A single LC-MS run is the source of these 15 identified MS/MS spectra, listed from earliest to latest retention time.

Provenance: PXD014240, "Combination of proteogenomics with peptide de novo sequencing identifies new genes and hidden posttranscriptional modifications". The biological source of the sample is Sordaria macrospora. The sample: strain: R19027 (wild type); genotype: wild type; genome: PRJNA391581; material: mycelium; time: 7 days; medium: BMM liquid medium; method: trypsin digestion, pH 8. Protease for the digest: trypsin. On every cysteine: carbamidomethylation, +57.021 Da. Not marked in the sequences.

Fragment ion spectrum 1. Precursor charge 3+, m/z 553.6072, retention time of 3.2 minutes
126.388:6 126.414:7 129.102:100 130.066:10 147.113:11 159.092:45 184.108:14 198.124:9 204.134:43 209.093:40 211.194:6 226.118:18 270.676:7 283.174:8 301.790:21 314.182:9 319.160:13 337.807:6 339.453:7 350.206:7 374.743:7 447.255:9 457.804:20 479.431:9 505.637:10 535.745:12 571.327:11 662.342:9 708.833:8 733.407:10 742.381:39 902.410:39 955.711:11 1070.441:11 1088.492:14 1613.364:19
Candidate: NKAGSIWCGTHKDGK
Assignment confidence: near certain, 99%
Next best: none
Assigned peaks: y1-H2O (129.102), imm(W) (159.092), y2 (204.134), y8 (902.410), y7 (742.381), b2-NH3 (226.118), y9 (1088.492), y3 (319.160), y9-H2O^2 (535.745), b6 (571.327), y1 (147.113), y4 (447.255), b3 (314.182), y13^2 (708.833)

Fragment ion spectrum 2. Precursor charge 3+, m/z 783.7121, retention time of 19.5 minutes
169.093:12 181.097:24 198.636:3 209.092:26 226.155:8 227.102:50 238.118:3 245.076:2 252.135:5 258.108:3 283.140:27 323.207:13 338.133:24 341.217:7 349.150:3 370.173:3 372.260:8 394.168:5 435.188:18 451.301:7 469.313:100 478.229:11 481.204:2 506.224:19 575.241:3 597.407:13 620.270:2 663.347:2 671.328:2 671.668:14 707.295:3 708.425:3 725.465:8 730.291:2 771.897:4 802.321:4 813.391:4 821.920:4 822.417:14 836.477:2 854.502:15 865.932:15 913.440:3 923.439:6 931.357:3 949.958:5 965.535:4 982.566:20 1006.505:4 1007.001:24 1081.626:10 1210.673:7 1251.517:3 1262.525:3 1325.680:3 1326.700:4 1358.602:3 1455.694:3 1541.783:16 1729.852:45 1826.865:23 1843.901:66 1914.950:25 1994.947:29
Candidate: [Gln->pyro-Glu]-QPEPANSTSEDEVQEQKPPKK
Assignment confidence: near certain, 99%
Next best: none
Assigned peaks: y4 (469.313), y16 (1843.901), int PE (227.102), y15 (1729.852), y18-NH3 (1994.947), int PAN (283.140), b2 (209.092), y17 (1914.950), a2 (181.097), b3 (338.133), y16-NH3 (1826.865), y8 (982.566), b5 (506.224), b4 (435.188), y13 (1541.783), y7 (854.502), y5 (597.407), int KPP (323.207), a5 (478.229), y9 (1081.626), y3 (372.260), int KP (226.155), y6 (725.465), y10 (1210.673), y4-H2O (451.301), y14-NH3^2 (813.391), y14^2 (821.920), y18^2 (1006.505), y8-NH3 (965.535), int QE (258.108), y11 (1325.680), int PANS (370.173), y16-H2O^2 (913.440), b7 (707.295), int ED (245.076), b6 (620.270), y11^2 (663.347)

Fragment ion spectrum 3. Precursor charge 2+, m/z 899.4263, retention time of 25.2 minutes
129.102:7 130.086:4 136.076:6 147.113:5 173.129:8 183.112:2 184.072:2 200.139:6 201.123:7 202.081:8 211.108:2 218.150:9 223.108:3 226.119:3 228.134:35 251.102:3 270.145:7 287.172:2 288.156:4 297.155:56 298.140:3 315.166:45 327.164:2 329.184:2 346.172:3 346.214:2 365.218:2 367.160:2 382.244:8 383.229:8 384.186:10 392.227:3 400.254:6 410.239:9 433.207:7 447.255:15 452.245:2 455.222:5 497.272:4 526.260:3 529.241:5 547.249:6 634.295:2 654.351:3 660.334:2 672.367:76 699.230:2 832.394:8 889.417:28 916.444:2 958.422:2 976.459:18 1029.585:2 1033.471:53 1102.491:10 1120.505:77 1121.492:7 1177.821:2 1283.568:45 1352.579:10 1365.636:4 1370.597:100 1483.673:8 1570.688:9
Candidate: INSISYSGSGCPQTQAK
Assignment confidence: near certain, 99%
Next best: none
Assigned peaks: y13 (1370.597), y11 (1120.505), y6 (672.367), b3-H2O (297.155), y10 (1033.471), y12 (1283.568), b3 (315.166), b2 (228.134), y8 (889.417), y4 (447.255), y13-H2O (1352.579), y11-H2O (1102.491), y2 (218.150), b4-H2O (410.239), int NS (202.081), y7 (832.394), y14 (1483.673), int SIS-H2O (270.145), y2-NH3 (201.123), y1-H2O (129.102), imm(Y) (136.076), a2 (200.139), int PQTQ (455.222), y1 (147.113), int SIS (288.156), y1-NH3 (130.086), b5-H2O (497.272), int PQTQA (526.260), int PQ (226.119), y6-H2O (654.351), b3-NH3 (298.140), int SY-CO (223.108), int SY (251.102), b2-NH3 (211.108), int NS-H2O (184.072), y3-NH3 (329.184), a3 (287.172), b6-H2O (660.334), int PQT (327.164)

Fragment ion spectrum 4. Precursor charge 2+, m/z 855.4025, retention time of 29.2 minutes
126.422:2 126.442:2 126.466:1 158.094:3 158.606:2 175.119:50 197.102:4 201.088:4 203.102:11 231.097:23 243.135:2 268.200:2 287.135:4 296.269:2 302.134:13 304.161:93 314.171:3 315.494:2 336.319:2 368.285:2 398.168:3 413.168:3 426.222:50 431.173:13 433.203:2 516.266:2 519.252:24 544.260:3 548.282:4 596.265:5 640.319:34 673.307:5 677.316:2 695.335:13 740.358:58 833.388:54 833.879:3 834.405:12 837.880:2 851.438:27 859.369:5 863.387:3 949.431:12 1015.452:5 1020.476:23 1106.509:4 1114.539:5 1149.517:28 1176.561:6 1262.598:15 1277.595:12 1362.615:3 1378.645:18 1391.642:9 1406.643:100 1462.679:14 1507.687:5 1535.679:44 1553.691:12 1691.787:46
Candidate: TEAELEADRVYEER
Assignment confidence: near certain, 99%
Next best: none
Assigned peaks: b12 (1406.643), y2 (304.161), y12^2 (740.358), y1 (175.119), b13 (1535.679), y10^2 (640.319), y9-NH3 (1149.517), y6 (851.438), y8^2 (519.252), y8-NH3 (1020.476), b2 (231.097), a12 (1378.645), y10-NH3 (1262.598), y12-NH3 (1462.679), b3 (302.134), y5 (695.335), b4 (431.173), b11 (1277.595), y7-NH3 (949.431), y6-NH3 (834.405), a2 (203.102), y11-NH3 (1391.642), y4 (596.265), b10 (1114.539), a13 (1507.687), b9 (1015.452), b6 (673.307), b8 (859.369), y2-NH3 (287.135), int RVYE (548.282), int EA (201.088), b5 (544.260), int AEL (314.171), y1-NH3 (158.094), b4-H2O (413.168), int EL (243.135), y3 (433.203), y5-H2O (677.316), a5 (516.266)

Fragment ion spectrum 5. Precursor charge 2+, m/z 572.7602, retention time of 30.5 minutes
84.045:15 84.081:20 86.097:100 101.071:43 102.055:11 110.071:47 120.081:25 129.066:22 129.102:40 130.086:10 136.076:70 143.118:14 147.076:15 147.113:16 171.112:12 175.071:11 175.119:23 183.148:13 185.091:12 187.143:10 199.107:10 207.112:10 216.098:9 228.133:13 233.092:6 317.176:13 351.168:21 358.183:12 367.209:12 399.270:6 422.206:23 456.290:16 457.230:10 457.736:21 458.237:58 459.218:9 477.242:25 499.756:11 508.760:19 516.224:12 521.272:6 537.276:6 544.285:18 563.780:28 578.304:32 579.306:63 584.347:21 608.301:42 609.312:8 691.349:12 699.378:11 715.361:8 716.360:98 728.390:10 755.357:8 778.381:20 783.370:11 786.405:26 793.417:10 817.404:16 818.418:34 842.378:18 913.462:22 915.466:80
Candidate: SSQSFWAGM[Oxidation]K
Assignment confidence: very likely, 90%
Next best: none
Assigned peaks: imm(Q) (101.071), y1-H2O (129.102), imm(F) (120.081), y4 (422.206), y3 (351.168), y7-CH4SO (778.381), imm(K-NH3) (84.081), y7 (842.378), y5-CH4SO (544.285), y1 (147.113), imm(Q-NH3) (84.045), a2 (147.076), b2 (175.071), y1-NH3 (130.086), y6 (755.357)

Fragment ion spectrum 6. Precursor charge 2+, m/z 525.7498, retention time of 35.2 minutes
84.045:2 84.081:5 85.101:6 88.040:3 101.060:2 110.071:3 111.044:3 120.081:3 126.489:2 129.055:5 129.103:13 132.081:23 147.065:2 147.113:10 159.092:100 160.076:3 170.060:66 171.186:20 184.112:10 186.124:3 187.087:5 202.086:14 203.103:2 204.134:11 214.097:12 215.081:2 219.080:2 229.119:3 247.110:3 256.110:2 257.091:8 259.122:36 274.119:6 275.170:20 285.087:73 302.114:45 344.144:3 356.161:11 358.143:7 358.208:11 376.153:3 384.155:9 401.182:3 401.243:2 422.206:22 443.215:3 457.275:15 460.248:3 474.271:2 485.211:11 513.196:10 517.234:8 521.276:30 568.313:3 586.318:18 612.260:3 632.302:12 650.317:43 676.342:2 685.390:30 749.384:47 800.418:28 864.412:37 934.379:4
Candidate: WDVEVM[Oxidation]AGK
Assignment confidence: near certain, 99%
Next best: none
Assigned peaks: imm(W) (159.092), y7 (749.384), b2 (302.114), y6 (650.317), y8 (864.412), y5 (521.276), y7-CH4SO (685.390), y8-CH4SO (800.418), y4 (422.206), y3 (275.170), y6-CH4SO (586.318), y5-CH4SO (457.275), y1-H2O (129.103), y6-H2O (632.302), y2 (204.134), y4-CH4SO (358.208), y1 (147.113), parent-NH3^2 (517.234), int EVM[Oxidation]-H2O (358.143), a2 (274.119), imm(K-NH3) (84.081), int VM[Oxidation] (247.110), int DVEV (443.215), int VE (229.119), imm(D) (88.040), int DVE (344.144), b3 (401.182), y2-H2O (186.124), int EVM[Oxidation] (376.153), int M[Oxidation]A (219.080), imm(E-H2O) (84.045)

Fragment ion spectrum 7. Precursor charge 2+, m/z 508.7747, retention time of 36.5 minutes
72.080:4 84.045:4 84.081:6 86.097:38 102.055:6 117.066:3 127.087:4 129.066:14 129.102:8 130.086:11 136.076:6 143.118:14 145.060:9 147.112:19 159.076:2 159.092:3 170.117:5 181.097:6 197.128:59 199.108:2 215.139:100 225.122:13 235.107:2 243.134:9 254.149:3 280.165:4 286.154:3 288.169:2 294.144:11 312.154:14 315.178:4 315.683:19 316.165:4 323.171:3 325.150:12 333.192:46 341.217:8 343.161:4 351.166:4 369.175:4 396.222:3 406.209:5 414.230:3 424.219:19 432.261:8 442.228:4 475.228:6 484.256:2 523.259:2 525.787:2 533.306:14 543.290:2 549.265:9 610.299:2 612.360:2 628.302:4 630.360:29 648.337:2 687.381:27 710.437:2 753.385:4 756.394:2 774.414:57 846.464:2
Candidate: EISGPTVWK
Assignment confidence: near certain, 99%
Next best: none
Assigned peaks: a2 (215.139), y7 (774.414), y2 (333.192), imm(L/I) (86.097), y5 (630.360), y6 (687.381), y1 (147.112), y5^2 (315.683), y4 (533.306), b3-H2O (312.154), b2-H2O (225.122), y1-NH3 (130.086), int SG (145.060), b2 (243.134), y1-H2O (129.102), y3 (432.261), imm(K-NH3) (84.081), a1 (102.055), int PT-H2O (181.097), imm(E-H2O) (84.045), imm(V) (72.080), y2-H2O (315.178), b4-H2O (369.175), int SGPT (343.161), y2-NH3 (316.165), imm(W) (159.092), int VW (286.154), int SG-CO (117.066), int PT (199.108), int PTVW (484.256)

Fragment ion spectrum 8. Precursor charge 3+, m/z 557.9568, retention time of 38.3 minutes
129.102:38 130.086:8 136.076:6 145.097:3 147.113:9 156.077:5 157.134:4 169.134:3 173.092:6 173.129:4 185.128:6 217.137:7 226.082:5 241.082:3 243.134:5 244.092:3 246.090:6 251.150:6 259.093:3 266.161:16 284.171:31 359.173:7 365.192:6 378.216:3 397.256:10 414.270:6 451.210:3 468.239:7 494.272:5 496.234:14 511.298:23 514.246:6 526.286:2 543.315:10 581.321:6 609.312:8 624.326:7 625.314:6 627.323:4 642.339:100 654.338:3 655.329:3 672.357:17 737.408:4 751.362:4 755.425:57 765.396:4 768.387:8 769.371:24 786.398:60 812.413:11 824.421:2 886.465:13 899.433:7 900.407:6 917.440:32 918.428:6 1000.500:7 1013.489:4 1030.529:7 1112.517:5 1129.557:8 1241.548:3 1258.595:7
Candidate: KTALEENMLMNLHK
Assignment confidence: near certain, 99%
Next best: none
Assigned peaks: y5 (642.339), b7 (786.398), y6 (755.425), y1-H2O (129.102), b8 (917.440), y2 (284.171), b7-NH3 (769.371), y4 (511.298), b6 (672.357), y2-H2O (266.161), int MNLH (496.234), y7 (886.465), b5 (543.315), y3 (397.256), y1 (147.113), y9 (1129.557), b7-H2O (768.387), y1-NH3 (130.086), y8 (1000.500), b9 (1030.529), y10 (1258.595), int NML (359.173), b8-H2O (899.433), int NLH (365.192), int NM (246.090), b4 (414.270), y5-NH3 (625.314), b8-NH3 (900.407), int TA (173.092), int AL (185.128), int LH (251.150), int EN-H2O (226.082), y4-NH3 (494.272), int LE (243.134), y9-NH3 (1112.517), int AL-CO (157.134), b9-NH3 (1013.489), y6^2 (378.216), int EE (259.093), b6-NH3 (655.329), int EE-H2O (241.082), int EN (244.092), b6-H2O (654.338), int TA-CO (145.097), b5-NH3 (526.286)

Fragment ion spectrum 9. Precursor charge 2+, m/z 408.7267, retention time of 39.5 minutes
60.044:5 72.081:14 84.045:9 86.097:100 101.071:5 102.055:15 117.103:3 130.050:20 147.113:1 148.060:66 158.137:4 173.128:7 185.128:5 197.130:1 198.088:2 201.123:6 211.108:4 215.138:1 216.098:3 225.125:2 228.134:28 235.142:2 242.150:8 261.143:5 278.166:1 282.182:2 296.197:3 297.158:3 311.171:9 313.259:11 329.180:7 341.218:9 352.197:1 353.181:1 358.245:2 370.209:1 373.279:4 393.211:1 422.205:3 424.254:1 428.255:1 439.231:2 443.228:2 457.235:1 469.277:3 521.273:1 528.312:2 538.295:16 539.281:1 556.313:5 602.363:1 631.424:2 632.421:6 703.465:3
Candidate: VQIQSLE
Assignment confidence: near certain, 98%
Next best: none
Assigned peaks: imm(L/I) (86.097), y1 (148.060), b2 (228.134), y1-H2O (130.050), b5-H2O (538.295), imm(E) (102.055), imm(V) (72.081), b3 (341.218), imm(E-H2O) (84.045), int IQS-H2O (311.171), int QI (242.150), int IQS (329.180), int SL-CO (173.128), int SL (201.123), b5 (556.313), y2 (261.143), imm(Q) (101.071), imm(S) (60.044), b2-NH3 (211.108), b4 (469.277), int QS (216.098), int QS-H2O (198.088), a5 (528.312), int QIQ (370.209), b5-NH3 (539.281)

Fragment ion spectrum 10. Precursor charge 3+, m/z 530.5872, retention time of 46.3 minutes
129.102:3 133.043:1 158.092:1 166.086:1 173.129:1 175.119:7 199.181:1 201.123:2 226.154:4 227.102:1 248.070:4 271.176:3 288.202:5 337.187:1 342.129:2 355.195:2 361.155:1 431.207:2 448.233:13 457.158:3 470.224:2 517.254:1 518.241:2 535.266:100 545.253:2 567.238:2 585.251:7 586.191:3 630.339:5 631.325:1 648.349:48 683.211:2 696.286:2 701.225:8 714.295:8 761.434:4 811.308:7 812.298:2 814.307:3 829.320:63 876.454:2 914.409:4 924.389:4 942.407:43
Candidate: KPEDDEDLLSCLR
Assignment confidence: near certain, 99%
Next best: none
Assigned peaks: y4 (535.266), b7 (829.320), y5 (648.349), b8 (942.407), y3 (448.233), b6 (714.295), int PEDDED (701.225), b5 (585.251), b7-H2O (811.308), y1 (175.119), y2 (288.202), y5-H2O (630.339), b8-H2O (924.389), b2 (226.154), y6 (761.434), a8 (914.409), int SC (248.070), int PEDD (457.158), y2-NH3 (271.176), y4-NH3 (518.241), b4 (470.224), b7-NH3 (812.298), int LS (201.123), y7 (876.454), b3 (355.195), b5-H2O (567.238), int PED (342.129), y3-NH3 (431.207), b6-H2O (696.286), y1-NH3 (158.092), y5-NH3 (631.325), int LSC (361.155), b4-NH3^2 (227.102), b3-H2O (337.187), int LS-CO (173.129), imm(C(cam)) (133.043), y4-H2O (517.254)

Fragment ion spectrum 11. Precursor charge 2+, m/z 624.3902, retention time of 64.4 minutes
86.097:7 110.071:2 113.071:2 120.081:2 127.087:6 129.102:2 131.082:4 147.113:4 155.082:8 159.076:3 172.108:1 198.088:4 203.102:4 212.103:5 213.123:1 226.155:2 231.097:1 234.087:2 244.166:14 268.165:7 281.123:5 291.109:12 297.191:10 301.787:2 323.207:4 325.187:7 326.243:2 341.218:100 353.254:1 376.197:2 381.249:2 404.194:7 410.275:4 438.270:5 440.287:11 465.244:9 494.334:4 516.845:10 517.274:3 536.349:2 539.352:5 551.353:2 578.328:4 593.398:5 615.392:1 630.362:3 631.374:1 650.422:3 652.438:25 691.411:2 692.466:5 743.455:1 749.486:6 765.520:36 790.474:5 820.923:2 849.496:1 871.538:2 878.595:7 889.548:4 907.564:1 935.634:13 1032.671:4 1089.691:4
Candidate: GTGPGLILVVPPK
Assignment confidence: near certain, 99%
Next best: none
Assigned peaks: y3 (341.218), y7 (765.520), y6 (652.438), y2 (244.166), y9 (935.634), y4 (440.287), y10^2 (516.845), b6-H2O (465.244), int GP (155.082), imm(L/I) (86.097), y8 (878.595), int PGL (268.165), int GPGL (325.187), int GP-CO (127.087), y5 (539.352), b9-H2O (790.474), int PGLILV (593.398), int GPG (212.103), b10-H2O (889.548), b3-H2O (198.088), b7-H2O (578.328), y11 (1089.691), int PGLIL (494.334), y1 (147.113), y3-H2O (323.207), y10 (1032.671), a2 (131.082), b2 (159.076), y1-H2O (129.102), int PGLI (381.249), int ILV (326.243), b8-H2O (691.411), y2-H2O (226.155), b10 (907.564), parent-H2O^2 (615.392)

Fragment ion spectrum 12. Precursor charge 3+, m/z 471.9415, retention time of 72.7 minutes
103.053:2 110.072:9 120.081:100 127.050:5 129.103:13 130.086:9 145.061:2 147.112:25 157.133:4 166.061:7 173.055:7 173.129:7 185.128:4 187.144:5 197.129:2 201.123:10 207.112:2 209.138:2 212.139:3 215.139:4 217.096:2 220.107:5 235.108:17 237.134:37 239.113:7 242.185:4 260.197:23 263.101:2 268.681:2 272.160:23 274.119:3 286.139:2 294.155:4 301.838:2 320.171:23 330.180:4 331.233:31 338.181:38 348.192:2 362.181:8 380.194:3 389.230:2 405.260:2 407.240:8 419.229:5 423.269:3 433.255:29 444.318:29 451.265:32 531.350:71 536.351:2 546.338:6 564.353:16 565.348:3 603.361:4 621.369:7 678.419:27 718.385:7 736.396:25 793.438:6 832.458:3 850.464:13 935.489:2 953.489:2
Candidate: VHTLLGDFSLALK
Assignment confidence: near certain, 99%
Next best: none
Assigned peaks: imm(F) (120.081), y5 (531.350), b3 (338.181), b2 (237.134), b4 (451.265), y3 (331.233), b4-H2O (433.255), y4 (444.318), y6 (678.419), y1 (147.112), b7 (736.396), y2 (260.197), int SLA (272.160), b3-H2O (320.171), int FS (235.108), b5 (564.353), y8 (850.464), y1-H2O (129.103), int SL (201.123), y1-NH3 (130.086), imm(H) (110.072), b6 (621.369), int GD (173.055), int HT (239.113), int SL-CO (173.129), b7-H2O (718.385), b5-H2O (546.338), y7 (793.438), int FSLA (419.229), int TL-CO (187.144), int LA-CO (157.133), int LA (185.128), b6-H2O (603.361), int TL (215.139), int FSL-H2O (330.180), y2-H2O (242.185), a4 (423.269), y8-H2O (832.458), a5 (536.351), int GD-CO (145.061), int FSL (348.192), int FS-H2O (217.096), int FS-CO (207.112), int LGD (286.139), a2 (209.138), int DF (263.101), int TL-H2O (197.129)

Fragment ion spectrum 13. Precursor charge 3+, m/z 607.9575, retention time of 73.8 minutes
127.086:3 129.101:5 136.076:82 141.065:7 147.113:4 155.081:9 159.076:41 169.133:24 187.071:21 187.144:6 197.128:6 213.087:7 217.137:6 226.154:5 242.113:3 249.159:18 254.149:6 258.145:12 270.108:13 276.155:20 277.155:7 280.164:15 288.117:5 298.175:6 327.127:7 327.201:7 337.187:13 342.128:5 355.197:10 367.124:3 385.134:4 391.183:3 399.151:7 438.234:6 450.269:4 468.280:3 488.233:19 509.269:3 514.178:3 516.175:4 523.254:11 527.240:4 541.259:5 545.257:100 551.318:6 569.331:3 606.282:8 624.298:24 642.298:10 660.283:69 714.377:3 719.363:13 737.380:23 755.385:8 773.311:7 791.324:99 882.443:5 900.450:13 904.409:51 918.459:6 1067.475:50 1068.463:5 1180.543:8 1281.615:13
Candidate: DATGPVTIYLMDGPDEK
Assignment confidence: near certain, 99%
Next best: none
Assigned peaks: y5 (545.257), y7 (791.324), imm(Y) (136.076), y6 (660.283), y8 (904.409), y9 (1067.475), a2 (159.076), b7-H2O (624.298), int PV-CO (169.133), b8-H2O (737.380), b2 (187.071), y2 (276.155), y4 (488.233), int IY-CO (249.159), int PVT-H2O (280.164), b9-H2O (900.450), b3-H2O (270.108), y11 (1281.615), y2-H2O (258.145), b6-H2O (523.254), b7 (642.298), int TGPV (355.197), int GP (155.081), y10 (1180.543), b8 (755.385), y7-H2O (773.311), int IY (277.155), b4-H2O (327.127), int PD (213.087), int GPDE (399.151), int PV (197.128), b9 (918.459), int PVT (298.175), int GPV (254.149), y1-H2O (129.101), b3 (288.117), int PDE (342.128), b6 (541.259), y5-H2O (527.240), int DGPD (385.134), y1 (147.113), int GP-CO (127.086), y3 (391.183)

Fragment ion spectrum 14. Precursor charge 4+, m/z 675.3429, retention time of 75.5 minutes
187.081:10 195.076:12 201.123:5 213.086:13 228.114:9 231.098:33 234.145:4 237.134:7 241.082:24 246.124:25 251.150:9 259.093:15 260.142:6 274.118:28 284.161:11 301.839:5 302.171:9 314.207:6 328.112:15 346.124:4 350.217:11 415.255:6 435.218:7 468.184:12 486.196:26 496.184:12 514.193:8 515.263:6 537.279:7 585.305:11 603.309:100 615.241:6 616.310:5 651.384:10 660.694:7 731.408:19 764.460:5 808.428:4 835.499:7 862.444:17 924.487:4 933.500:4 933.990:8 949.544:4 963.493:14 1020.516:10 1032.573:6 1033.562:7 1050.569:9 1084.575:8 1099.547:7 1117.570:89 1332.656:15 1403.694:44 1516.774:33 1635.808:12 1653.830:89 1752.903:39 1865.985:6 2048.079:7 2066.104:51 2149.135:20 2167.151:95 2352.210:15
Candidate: EESWTSLIVHLATNPGTMKPAGGSSK
Assignment confidence: near certain, 99%
Next best: none
Assigned peaks: y7 (603.309), y22 (2167.151), y12 (1117.570), y17 (1653.830), y21 (2066.104), y15 (1403.694), y18 (1752.903), a2 (231.098), y16 (1516.774), int SW (274.118), int SW-CO (246.124), b2-H2O (241.082), y22-H2O (2149.135), y8 (731.408), y9 (862.444), b2 (259.093), b3-H2O (328.112), y14 (1332.656), y10 (963.493), y7-H2O (585.305), int TSL-H2O (284.161), int IVH (350.217), y11 (1020.516), int TSL (302.171), int HL (251.150), b4-H2O (514.193), int VH (237.134), y12-H2O (1099.547), y21^2 (1033.562), y21-H2O (2048.079), y5 (435.218), b5-H2O (615.241), int TSLI (415.255), int PGTMK (515.263), int SLI (314.207), y19 (1865.985), int MK (260.142), int SL (201.123), y13^2 (616.310), y19-H2O^2 (924.487), y2 (234.145), y19^2 (933.500), b3 (346.124)

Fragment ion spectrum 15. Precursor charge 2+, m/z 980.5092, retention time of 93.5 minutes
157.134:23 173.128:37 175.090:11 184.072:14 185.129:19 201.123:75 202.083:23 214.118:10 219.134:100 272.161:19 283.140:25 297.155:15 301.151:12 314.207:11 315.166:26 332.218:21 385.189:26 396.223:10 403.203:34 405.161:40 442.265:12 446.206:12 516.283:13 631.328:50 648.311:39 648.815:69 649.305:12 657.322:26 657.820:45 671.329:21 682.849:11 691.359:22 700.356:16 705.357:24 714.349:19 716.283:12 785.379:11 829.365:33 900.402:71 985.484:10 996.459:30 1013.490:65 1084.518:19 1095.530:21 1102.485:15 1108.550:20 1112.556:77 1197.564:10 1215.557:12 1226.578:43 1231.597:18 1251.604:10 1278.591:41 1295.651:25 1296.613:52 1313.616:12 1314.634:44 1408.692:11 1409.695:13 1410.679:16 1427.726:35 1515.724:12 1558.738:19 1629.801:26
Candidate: ALKENDNDIVNSIMALSI
Assignment confidence: near certain, 99%
Next best: none
Assigned peaks: y2 (219.134), b10 (1112.556), y2-H2O (201.123), b8 (900.402), b12-NH3^2 (648.815), b9 (1013.490), b12-NH3 (1296.613), b12-H2O^2 (648.311), int SIMA (403.203), b9-NH3 (996.459), int NSI (315.166), y15-H2O (1629.801), b12^2 (657.322), int VNS-H2O (283.140), b13-NH3^2 (705.357), a2 (157.134), int NS (202.083), y3 (332.218), b10-NH3 (1095.530), b6 (671.329), int ALS (272.161), b2 (185.129), int NSI-H2O (297.155), int NS-H2O (184.072), b13-NH3 (1409.695), y5-H2O (516.283), int VNS (301.151), b12 (1313.616), b4 (442.265), int NSIM (446.206), y3-H2O (314.207), b13-H2O (1408.692), b7 (785.379), int VN (214.118)